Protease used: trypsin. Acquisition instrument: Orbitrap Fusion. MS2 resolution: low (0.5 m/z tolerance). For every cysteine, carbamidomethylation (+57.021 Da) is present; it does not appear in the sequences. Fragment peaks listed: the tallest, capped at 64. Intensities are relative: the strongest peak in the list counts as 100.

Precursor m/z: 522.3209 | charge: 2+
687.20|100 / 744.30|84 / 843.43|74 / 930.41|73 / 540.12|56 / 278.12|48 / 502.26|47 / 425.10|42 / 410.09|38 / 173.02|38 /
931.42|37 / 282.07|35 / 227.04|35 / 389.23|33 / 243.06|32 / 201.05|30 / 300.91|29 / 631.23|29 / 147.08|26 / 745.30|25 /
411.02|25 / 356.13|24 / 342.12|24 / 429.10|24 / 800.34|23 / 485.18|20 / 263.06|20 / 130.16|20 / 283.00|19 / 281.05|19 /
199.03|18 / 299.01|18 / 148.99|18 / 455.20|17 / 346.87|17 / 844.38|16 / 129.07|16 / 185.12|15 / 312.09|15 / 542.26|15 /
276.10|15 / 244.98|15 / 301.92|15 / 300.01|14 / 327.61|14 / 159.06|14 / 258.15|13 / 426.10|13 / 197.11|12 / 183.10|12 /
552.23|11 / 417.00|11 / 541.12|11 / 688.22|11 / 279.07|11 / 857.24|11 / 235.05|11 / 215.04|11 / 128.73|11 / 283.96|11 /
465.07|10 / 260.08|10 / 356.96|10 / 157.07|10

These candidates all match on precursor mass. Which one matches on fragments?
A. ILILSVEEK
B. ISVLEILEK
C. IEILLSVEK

Candidate B, ISVLEILEK. The counts of b and y ions that match are 5 for A, 11 for B and 6 for C.

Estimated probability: 0.99
Identified fragments: y1-H2O+ = 129.07 | y1+ = 147.08 | a2+ = 173.02 | b2-H2O+ = 183.10 | b2+ = 201.05 | y2-H2O+ = 258.15 | y2+ = 276.10 | b3-H2O+ = 282.07 | y3+ = 389.23 | y4-NH3+ = 485.18 | y4+ = 502.26 | b5+ = 542.26 | y5+ = 631.23 | y6+ = 744.30 | y6+ 13C = 745.30 | y7+ = 843.43 | y7+ 13C = 844.38 | y8+ = 930.41 | y8+ 13C = 931.42